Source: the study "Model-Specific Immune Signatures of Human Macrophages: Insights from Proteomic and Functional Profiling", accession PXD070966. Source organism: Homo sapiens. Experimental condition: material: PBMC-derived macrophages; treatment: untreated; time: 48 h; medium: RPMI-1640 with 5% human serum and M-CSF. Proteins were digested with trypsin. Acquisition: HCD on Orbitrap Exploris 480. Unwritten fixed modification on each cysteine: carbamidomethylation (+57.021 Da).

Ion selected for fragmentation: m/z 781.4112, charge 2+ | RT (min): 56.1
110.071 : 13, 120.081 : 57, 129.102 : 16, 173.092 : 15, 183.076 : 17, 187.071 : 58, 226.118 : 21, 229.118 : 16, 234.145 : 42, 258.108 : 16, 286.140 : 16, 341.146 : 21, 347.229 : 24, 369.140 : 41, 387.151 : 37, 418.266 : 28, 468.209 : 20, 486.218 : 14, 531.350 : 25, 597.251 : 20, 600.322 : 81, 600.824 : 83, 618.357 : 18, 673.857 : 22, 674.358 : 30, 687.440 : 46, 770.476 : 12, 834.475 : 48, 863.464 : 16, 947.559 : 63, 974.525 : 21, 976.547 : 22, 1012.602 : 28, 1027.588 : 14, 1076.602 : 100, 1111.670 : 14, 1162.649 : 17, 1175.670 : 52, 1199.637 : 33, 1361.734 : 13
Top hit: EAGEVELM(ox)GVLALSK 99%
Modifications: oxidation on M8
Molecular formula: C67H116N16O24S
Calculated monoisotopic mass: 1560.8069 Da
Explained intensity: 63%
Backbone bonds with an ion: 11 of 14
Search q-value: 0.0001
Protein's organism: Homo sapiens
Precursor neutral mass: 1560.808 Da
Order taken from the database: E1-A2, G9-V10, S14-K15
Interpreted peaks: y2+ 234.15; y3+ 347.23; y4+ 418.27; y5+ 531.35; y7+ 687.44; y8+ 834.48; y9+ 947.56; y10+ 1076.60; y11+ 1175.67; y13+ 1361.73; b3+ 258.11; b4+ 387.15; b5+ 486.22; y1-H2O+ 129.10; y8-CH4SO+ 770.48; y10-CH4SO+ 1012.60; y11-CH4SO+ 1111.67; b2-H2O+ 183.08; b4-H2O+ 369.14; b5-H2O+ 468.21; b6-H2O+ 597.25; a2+ 173.09; int. GE 187.07; int. EV 229.12; int. GEV 286.14